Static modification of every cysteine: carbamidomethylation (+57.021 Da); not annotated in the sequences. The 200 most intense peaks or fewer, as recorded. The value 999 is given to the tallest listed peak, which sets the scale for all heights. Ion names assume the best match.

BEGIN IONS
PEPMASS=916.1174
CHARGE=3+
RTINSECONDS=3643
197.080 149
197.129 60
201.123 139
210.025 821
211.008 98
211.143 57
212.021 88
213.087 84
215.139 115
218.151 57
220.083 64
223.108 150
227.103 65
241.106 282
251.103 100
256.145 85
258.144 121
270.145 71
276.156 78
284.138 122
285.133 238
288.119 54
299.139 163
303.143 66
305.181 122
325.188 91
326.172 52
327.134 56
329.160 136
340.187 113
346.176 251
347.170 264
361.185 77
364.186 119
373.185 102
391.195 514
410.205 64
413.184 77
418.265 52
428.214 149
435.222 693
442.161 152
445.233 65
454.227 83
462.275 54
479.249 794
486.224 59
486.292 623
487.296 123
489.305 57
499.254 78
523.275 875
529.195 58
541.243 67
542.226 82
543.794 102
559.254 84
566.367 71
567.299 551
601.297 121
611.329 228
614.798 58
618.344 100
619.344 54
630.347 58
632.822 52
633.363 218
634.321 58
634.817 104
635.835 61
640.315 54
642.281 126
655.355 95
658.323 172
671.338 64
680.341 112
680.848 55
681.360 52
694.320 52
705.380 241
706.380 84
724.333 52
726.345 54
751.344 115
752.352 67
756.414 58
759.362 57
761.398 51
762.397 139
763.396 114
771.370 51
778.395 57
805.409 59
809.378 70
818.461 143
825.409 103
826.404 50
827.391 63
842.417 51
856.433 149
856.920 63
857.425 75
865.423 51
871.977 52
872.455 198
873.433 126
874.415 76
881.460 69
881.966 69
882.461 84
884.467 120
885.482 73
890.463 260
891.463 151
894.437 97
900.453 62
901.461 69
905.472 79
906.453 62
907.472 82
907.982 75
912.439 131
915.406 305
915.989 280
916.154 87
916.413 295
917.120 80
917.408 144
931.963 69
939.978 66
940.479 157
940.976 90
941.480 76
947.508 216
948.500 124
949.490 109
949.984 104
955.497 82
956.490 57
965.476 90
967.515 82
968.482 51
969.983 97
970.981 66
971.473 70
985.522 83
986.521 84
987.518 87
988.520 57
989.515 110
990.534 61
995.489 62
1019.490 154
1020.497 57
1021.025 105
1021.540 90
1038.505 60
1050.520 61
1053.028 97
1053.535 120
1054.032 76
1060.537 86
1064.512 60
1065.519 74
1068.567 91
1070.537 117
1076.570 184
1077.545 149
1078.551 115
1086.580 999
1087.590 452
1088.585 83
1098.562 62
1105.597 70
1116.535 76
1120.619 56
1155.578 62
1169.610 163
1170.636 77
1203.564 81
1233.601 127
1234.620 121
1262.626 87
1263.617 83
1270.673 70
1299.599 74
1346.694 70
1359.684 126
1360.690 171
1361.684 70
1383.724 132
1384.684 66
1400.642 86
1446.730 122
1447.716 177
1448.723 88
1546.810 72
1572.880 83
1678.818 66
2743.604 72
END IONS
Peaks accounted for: 201.123 = b(2)+, 258.144 = y(2)-H2O+, 276.156 = y(2)+, 325.188 = int(PVQ), 340.187 = int(PIE), 346.176 = b(3)-H2O+, 364.186 = b(3)+, 373.185 = y(6)-NH3++, 428.214 = int(PDSK), 442.161 = int(YYD), 454.227 = int(PVQE), 486.292 = y(4)+, 487.296 = y(4)+ isotope, 529.195 = int(SYYD), 543.794 = y(9)++, 559.254 = int(PDSKM), 601.297 = int(PVQEF), 633.363 = y(5)+, 642.281 = b(5)+, 658.323 = int(PDSKMV), 762.397 = y(6)+, 763.396 = y(6)+ isotope, 872.455 = y(7)-H2O+, 873.433 = y(7)-NH3+, 890.463 = y(7)+, 891.463 = y(7)+ isotope, 989.515 = y(8)+, 995.489 = y(17)-H2O++, 1053.028 = y(18)++, 1053.535 = y(18)++ isotope, 1054.032 = y(18)++ 2nd isotope, 1068.567 = y(9)-H2O+, 1086.580 = y(9)+, 1087.590 = y(9)+ isotope, 1088.585 = y(9)+ 2nd isotope, 1233.601 = y(10)+, 1299.599 = b(11)+, 1346.694 = y(11)+, 1400.642 = b(12)+, 1546.810 = y(13)+
Candidate: ISYYDPDSKMVTLM(+15.99)PVQEFPIEK, probability 0.98
PTMs: oxidation on M14
Share of listed intensity explained: 26%
Bond coverage: 14 of 22
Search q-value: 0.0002
Protein: Coilin (COIL, Q8RWK8)
Measured neutral mass: 2745.330 Da

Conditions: The biological source of the sample is Arabidopsis thaliana. The protease here was trypsin. Mass spectrometer: Q Exactive. Fragmentation method: HCD.